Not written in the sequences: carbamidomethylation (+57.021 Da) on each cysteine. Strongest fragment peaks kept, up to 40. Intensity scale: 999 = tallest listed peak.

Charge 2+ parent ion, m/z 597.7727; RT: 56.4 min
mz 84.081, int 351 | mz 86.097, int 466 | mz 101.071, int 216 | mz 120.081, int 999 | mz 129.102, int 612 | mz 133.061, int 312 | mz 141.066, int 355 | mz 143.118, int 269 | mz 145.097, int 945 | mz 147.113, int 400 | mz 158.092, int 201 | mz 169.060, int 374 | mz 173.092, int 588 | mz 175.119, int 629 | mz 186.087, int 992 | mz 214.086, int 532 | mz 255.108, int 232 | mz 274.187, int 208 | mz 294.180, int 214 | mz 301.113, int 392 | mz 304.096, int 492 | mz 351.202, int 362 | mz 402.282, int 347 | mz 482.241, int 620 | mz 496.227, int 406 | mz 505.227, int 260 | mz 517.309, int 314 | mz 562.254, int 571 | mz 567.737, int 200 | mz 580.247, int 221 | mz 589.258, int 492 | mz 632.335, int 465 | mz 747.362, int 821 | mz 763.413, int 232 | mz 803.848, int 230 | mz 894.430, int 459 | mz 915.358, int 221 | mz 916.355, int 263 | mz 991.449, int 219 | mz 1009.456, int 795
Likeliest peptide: ANS[Formyl]FDDDKVR (good, 90%)
Share of listed intensity explained: 54%
Order taken from the database: none
Peak annotations: {"84.081": "imm. K-17", "120.081": "imm. F", "158.092": "a2", "169.060": "b2-17", "175.119": "y1", "186.087": "b2", "274.187": "y2", "301.113": "b3", "402.282": "y3", "496.227": "y8-18(2+)", "505.227": "y8(2+)", "517.309": "y4", "562.254": "y9(2+)", "589.258": "prec-17(2+)", "632.335": "y5", "747.362": "y6", "894.430": "y7", "991.449": "y8-18", "1009.456": "y8"}

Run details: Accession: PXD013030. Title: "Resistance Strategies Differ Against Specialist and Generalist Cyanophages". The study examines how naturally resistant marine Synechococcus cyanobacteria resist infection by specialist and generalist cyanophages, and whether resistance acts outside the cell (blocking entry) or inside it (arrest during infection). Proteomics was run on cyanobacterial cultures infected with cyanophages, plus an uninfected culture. Experimental condition: organism: Synechococcus; treatment: cyanophage infection. The digest was prepared with trypsin. The instrument in this experiment was Q Exactive; ions were fragmented by HCD.